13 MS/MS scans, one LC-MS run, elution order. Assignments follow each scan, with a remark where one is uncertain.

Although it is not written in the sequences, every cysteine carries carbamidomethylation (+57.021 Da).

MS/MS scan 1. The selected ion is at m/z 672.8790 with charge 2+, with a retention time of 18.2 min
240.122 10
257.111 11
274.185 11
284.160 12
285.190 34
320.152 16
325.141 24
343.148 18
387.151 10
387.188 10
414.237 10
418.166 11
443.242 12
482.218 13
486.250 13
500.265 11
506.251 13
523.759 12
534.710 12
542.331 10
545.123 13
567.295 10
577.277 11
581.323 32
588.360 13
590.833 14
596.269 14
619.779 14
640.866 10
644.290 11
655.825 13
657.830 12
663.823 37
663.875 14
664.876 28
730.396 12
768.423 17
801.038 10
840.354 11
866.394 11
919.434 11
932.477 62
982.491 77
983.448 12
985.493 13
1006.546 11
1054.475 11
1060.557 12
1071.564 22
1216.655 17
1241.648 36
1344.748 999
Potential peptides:
1. KGVKEESALEVR (confidence 90%)
Fragment matches: [(274.185, "y2"), (932.477, "y8"), (1060.557, "y9"), (1216.655, "y11"), (285.190, "b3"), (542.331, "b5"), (1071.564, "b10"), (663.875, "precursor-H2O^2+"), (1344.748, "precursor")]

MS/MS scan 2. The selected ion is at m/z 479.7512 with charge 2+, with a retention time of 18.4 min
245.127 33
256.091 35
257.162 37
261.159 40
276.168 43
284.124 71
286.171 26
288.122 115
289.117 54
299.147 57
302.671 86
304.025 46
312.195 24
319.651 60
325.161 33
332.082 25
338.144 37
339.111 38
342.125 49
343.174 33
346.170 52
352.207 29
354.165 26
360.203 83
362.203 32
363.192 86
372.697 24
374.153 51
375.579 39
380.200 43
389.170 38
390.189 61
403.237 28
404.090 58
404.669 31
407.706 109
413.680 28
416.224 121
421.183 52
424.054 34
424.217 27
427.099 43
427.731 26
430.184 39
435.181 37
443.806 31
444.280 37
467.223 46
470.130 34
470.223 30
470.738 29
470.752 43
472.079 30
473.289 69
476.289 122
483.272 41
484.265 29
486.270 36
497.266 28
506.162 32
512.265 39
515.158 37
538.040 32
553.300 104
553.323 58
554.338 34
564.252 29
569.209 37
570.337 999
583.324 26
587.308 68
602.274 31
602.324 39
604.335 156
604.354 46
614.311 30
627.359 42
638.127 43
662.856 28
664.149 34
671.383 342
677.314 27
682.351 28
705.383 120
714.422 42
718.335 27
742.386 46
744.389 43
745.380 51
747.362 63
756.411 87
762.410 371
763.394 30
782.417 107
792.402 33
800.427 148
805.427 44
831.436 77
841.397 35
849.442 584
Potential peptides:
1. SAETPLGQR (confidence 99%)
Fragment matches: [(360.203, "y3"), (473.289, "y4"), (570.337, "y5"), (671.383, "y6"), (800.427, "y7"), (288.122, "b3"), (389.170, "b4"), (343.174, "y3-NH3"), (553.300, "y5-NH3"), (782.417, "y7-H2O"), (427.731, "y8-NH3^2+"), (470.752, "precursor-H2O^2+"), (312.195, "int. TPL")]

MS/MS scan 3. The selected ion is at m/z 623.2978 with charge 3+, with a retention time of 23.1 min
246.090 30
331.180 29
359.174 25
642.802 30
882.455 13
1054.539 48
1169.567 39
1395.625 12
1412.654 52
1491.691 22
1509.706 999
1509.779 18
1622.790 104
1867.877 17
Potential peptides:
1. GGMLPQDDTAPGQRPGDR (confidence 90%)
Fragment matches: [(882.455, "y8"), (1054.539, "y10"), (1169.567, "y11"), (642.802, "y12^2+"), (1412.654, "y13"), (1509.706, "y14"), (1622.790, "y15"), (246.090, "b3"), (359.174, "b4"), (1395.625, "y13-NH3"), (1491.691, "y14-H2O"), (331.180, "a4"), (1867.877, "precursor")]

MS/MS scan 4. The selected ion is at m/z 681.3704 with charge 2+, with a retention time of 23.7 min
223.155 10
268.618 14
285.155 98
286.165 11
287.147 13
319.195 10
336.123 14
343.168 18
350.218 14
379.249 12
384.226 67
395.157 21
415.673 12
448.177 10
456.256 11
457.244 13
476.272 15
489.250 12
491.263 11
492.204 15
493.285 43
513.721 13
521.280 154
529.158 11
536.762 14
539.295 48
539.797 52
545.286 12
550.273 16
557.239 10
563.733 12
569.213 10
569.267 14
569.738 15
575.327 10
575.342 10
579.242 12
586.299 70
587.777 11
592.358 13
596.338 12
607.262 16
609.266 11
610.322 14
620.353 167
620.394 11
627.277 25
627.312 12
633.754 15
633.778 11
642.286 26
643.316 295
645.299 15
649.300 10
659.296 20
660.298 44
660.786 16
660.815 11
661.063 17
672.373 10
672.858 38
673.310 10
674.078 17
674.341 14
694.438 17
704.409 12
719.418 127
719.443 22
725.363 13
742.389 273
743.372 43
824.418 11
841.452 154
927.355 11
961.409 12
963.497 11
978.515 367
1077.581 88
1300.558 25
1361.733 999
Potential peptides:
1. NGIVHVVGPEQGR (confidence 99%)
Fragment matches: [(489.250, "y4"), (586.299, "y5"), (643.316, "y6"), (742.389, "y7"), (841.452, "y8"), (978.515, "y9"), (1077.581, "y10"), (539.295, "y10^2+"), (285.155, "b3"), (384.226, "b4"), (521.280, "b5"), (620.353, "b6"), (719.418, "b7"), (343.168, "y3-NH3"), (569.267, "y5-NH3"), (725.363, "y7-NH3"), (824.418, "y8-NH3"), (592.358, "a6"), (672.373, "precursor-H2O^2+"), (672.858, "precursor-NH3^2+"), (1361.733, "precursor"), (350.218, "int. IVH"), (539.797, "y10^2+ isotope")]

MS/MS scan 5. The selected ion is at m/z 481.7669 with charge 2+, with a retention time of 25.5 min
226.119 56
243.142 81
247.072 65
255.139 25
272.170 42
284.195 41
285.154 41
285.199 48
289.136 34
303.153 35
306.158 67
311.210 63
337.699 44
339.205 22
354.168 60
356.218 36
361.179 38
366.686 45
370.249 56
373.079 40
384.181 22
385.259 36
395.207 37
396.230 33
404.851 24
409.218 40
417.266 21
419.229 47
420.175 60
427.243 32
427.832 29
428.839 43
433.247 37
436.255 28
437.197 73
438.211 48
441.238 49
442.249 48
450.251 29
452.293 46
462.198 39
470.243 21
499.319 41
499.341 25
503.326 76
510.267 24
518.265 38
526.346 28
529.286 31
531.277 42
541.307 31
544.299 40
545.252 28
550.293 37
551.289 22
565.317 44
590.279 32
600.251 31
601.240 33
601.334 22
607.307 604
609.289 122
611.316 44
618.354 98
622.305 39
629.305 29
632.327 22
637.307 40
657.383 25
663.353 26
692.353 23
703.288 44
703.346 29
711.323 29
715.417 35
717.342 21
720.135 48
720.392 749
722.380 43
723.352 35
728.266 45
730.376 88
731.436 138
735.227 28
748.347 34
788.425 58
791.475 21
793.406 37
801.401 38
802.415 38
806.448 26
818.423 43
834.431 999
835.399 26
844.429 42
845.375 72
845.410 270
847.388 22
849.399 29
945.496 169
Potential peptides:
1. KNLGLMMR (confidence 99%)
Fragment matches: [(306.158, "y2"), (437.197, "y3"), (550.293, "y4"), (607.307, "y5"), (720.392, "y6"), (834.431, "y7"), (243.142, "b2"), (657.383, "b6"), (788.425, "b7"), (289.136, "y2-NH3"), (420.175, "y3-NH3"), (590.279, "y5-NH3"), (226.119, "b2-NH3"), (339.205, "b3-NH3"), (396.230, "b4-NH3")]

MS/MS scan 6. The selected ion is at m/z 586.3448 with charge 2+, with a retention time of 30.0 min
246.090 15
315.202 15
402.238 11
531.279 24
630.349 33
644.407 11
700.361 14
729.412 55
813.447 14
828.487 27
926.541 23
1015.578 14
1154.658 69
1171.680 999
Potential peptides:
1. REEIATLIAR (confidence 90%)
Fragment matches: [(644.407, "y6"), (1015.578, "y9"), (700.361, "b6"), (813.447, "b7"), (926.541, "b8"), (1171.680, "precursor")]
Probable co-eluting peptide: MNVVVVESPAK, charge 2, m/z 586.82; its peaks: b2 246.090, y3 315.202, y4 402.238, y5 531.279, y6 630.349, y7 729.412, y8 828.487

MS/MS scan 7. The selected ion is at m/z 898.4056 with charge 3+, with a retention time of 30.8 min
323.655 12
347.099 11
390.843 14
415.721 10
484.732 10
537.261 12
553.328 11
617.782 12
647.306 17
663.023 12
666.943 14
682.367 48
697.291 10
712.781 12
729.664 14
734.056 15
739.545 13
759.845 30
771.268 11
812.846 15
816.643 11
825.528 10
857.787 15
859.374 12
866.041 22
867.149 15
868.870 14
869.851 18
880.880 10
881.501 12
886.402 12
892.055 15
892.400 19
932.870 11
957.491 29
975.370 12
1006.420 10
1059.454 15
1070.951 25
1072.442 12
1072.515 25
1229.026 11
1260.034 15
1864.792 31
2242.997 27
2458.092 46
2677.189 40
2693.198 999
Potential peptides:
1. VHNTGHWTQDGCEVDQFEQHIR (confidence 90%)
Fragment matches: [(553.328, "y4"), (682.367, "y5"), (957.491, "y7"), (1072.515, "y8"), (880.880, "y14^2+"), (1229.026, "y20^2+"), (323.655, "b6^2+"), (697.291, "b12^2+"), (868.870, "b15^2+"), (1864.792, "b16"), (932.870, "b16^2+"), (1006.420, "b17^2+"), (1070.951, "b18^2+"), (1260.034, "b21^2+"), (892.400, "precursor-H2O^3+"), (2693.198, "precursor")]

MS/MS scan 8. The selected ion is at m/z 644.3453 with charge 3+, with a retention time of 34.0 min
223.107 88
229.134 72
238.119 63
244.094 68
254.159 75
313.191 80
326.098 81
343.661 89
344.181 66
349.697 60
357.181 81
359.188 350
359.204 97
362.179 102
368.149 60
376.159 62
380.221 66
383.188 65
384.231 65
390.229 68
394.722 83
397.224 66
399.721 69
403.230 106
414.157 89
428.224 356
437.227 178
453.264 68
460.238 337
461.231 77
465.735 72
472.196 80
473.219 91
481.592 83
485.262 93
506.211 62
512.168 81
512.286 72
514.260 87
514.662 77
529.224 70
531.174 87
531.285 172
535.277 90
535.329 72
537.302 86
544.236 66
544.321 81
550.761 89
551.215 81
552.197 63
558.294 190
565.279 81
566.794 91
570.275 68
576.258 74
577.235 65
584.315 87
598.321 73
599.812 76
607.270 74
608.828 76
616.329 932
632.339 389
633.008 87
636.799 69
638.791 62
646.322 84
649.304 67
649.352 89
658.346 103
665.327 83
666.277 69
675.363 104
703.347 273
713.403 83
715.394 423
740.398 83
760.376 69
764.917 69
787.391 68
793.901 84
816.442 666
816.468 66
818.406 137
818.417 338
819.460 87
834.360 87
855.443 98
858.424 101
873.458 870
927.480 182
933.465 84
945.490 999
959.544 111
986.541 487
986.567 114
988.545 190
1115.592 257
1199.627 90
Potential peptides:
1. RPYTQGLGLETVGVTPDK (confidence 99%)
Fragment matches: [(359.188, "y3"), (460.238, "y4"), (616.329, "y6"), (715.394, "y7"), (945.490, "y9"), (254.159, "b2"), (646.322, "b5"), (703.347, "b6"), (816.442, "b7"), (873.458, "b8"), (437.227, "b8^2+"), (986.541, "b9"), (1115.592, "b10"), (558.294, "b10^2+"), (608.828, "b11^2+"), (658.346, "b12^2+"), (598.321, "y6-H2O"), (927.480, "y9-H2O"), (343.661, "b6-NH3^2+"), (399.721, "b7-H2O^2+"), (855.443, "b8-H2O"), (428.224, "b8-H2O^2+"), (485.262, "b9-NH3^2+"), (1199.627, "b11-NH3"), (599.812, "b11-H2O^2+"), (649.352, "b12-H2O^2+"), (344.181, "int. LET")]

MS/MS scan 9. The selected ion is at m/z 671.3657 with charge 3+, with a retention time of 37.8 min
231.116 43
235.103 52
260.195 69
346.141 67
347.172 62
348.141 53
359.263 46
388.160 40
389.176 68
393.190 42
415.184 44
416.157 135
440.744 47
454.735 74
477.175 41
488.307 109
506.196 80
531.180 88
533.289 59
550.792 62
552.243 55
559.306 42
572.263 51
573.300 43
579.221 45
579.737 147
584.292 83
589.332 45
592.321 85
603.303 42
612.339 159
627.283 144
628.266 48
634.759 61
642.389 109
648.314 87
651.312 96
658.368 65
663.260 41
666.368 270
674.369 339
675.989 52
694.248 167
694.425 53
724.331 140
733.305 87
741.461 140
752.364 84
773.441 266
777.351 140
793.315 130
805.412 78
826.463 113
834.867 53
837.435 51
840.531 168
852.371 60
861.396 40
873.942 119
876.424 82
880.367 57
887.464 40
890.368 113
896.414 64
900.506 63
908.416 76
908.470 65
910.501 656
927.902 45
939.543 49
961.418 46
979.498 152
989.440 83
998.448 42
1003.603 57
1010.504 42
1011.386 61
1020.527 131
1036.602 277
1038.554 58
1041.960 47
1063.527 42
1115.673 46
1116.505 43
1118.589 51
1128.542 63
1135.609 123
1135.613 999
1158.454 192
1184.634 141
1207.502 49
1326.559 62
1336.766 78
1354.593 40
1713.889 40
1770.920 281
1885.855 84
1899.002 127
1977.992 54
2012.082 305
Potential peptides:
1. LKGFDDGYLYVVRPIEK (confidence 90%)
Fragment matches: [(642.389, "y5"), (741.461, "y6"), (840.531, "y7"), (1003.603, "y8"), (1336.766, "y11"), (1713.889, "y14"), (1770.920, "y15"), (1899.002, "y16"), (896.414, "b8"), (2012.082, "precursor")]

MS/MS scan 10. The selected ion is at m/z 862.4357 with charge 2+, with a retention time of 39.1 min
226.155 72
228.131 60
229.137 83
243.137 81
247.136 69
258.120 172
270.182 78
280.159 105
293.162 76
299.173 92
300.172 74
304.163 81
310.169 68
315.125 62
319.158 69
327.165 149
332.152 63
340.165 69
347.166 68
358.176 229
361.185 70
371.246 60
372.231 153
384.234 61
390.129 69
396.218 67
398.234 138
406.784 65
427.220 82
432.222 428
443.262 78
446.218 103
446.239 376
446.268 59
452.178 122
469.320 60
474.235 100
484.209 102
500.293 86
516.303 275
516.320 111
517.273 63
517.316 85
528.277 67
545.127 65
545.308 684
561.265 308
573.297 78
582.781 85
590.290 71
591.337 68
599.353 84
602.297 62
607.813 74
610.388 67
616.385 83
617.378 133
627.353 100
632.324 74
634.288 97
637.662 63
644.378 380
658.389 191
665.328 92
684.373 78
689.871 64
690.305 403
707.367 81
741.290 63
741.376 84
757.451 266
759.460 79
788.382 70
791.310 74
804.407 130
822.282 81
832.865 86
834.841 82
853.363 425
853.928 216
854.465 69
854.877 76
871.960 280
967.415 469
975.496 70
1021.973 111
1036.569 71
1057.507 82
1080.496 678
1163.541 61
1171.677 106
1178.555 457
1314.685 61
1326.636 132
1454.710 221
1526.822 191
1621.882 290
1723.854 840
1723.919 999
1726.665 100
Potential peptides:
1. VAVQFVLNYEEGAER (confidence 99%)
Fragment matches: [(304.163, "y2"), (432.222, "y4"), (561.265, "y5"), (690.305, "y6"), (853.363, "y7"), (967.415, "y8"), (484.209, "y8^2+"), (1080.496, "y9"), (590.290, "y10^2+"), (1326.636, "y11"), (1454.710, "y12"), (270.182, "b3"), (398.234, "b4"), (545.308, "b5"), (644.378, "b6"), (757.451, "b7"), (358.176, "y3-NH3"), (528.277, "b5-NH3"), (627.353, "b6-NH3"), (854.465, "b8-NH3"), (517.316, "a5"), (616.385, "a6"), (853.928, "precursor-NH3^2+"), (299.173, "int. AVQ"), (446.239, "int. AVQF")]

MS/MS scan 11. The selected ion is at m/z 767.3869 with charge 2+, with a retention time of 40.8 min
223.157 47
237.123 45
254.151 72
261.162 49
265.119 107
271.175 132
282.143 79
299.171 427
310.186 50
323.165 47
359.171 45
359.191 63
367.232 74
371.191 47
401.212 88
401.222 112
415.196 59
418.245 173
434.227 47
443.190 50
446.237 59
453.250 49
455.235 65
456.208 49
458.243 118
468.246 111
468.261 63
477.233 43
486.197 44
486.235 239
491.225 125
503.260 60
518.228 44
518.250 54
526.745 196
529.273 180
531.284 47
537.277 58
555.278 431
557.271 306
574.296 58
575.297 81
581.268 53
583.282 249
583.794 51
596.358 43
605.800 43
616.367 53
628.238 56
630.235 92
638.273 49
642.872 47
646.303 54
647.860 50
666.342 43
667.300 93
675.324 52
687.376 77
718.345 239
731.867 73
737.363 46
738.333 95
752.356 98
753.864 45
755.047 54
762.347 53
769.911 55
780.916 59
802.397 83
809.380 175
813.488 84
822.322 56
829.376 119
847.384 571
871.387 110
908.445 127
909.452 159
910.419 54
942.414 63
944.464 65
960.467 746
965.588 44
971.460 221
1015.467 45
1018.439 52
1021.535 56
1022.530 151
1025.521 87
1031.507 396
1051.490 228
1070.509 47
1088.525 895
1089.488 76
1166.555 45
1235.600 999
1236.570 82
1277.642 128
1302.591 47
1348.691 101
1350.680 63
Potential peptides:
1. ANLFGALEYSSYAK (confidence 99%)
Fragment matches: [(468.246, "y4"), (555.278, "y5"), (718.345, "y6"), (847.384, "y7"), (960.467, "y8"), (1031.507, "y9"), (1088.525, "y10"), (1235.600, "y11"), (1348.691, "y12"), (731.867, "y13^2+"), (299.171, "b3"), (446.237, "b4"), (503.260, "b5"), (574.296, "b6"), (687.376, "b7"), (537.277, "y5-H2O"), (829.376, "y7-H2O"), (415.196, "y7-H2O^2+"), (1070.509, "y10-H2O"), (666.342, "y12-NH3^2+"), (282.143, "b3-NH3"), (486.235, "b5-NH3"), (557.271, "b6-NH3"), (271.175, "a3"), (418.245, "a4"), (261.162, "int. LF"), (371.191, "int. GALE"), (477.233, "int. ALEY")]
Probable co-eluting peptide: TYYRPDNAALIIVGNFDQTK, charge 3, m/z 767.06; its peaks: b2 265.119, y6 752.356, y7 809.380, y8 908.445, y9 1021.535

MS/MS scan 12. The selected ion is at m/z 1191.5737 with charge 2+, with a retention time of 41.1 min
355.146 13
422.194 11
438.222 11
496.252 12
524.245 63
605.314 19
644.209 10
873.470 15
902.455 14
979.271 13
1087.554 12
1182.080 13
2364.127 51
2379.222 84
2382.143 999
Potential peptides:
1. DHTGLPVTVADDPLSCVALGCGK (confidence 60%)
Fragment matches: [(605.314, "y6"), (524.245, "b5"), (496.252, "a5"), (2382.143, "precursor")]

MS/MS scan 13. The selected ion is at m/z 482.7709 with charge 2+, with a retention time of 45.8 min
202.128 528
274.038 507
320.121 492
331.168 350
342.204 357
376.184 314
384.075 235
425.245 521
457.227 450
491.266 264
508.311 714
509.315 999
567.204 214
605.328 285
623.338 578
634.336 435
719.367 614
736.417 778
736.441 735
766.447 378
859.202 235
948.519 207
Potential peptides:
1. DLLDLFTK (confidence 90%)
Fragment matches: [(508.311, "y4"), (623.338, "y5"), (736.417, "y6"), (342.204, "b3"), (457.227, "b4"), (605.328, "y5-H2O"), (376.184, "int. DLF")]

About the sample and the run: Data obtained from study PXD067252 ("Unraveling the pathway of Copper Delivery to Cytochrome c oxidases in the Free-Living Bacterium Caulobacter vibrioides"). Sample origin: Caulobacter vibrioides NA1000. Sample details: strain: NA1000; material: whole cells. Proteins were cut into peptides with trypsin. Measured on timsTOF Pro.